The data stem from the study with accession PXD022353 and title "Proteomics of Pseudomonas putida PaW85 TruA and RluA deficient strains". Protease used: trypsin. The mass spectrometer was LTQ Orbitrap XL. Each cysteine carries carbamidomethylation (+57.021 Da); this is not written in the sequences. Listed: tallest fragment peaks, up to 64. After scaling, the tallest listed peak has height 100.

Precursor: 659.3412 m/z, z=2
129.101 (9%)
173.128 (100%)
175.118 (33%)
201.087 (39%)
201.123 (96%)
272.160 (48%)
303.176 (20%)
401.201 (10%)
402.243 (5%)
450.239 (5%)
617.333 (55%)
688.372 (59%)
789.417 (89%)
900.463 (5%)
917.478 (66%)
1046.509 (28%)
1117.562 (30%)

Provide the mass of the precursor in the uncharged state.
Applying (m/z − 1.00728) × 2 yields 1316.668 Da.

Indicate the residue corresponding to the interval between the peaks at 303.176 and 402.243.
For a gap of 99.067, the match is valine (V), with residue mass 99.068.

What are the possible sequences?
SLAEQTASQVQR (99%)

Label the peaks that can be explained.
173.128 = a2; 175.118 = y1; 201.087 = AE internal; 201.123 = b2; 272.160 = b3; 303.176 = y2; 401.201 = b4; 402.243 = y3; 450.239 = y8-H2O++; 617.333 = y5; 688.372 = y6; 789.417 = y7; 917.478 = y8; 1046.509 = y9; 1117.562 = y10

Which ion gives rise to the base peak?
The peak at m/z 173.128 is the ion a2, which here means the first 2 residues (SL), charge 1+, minus CO.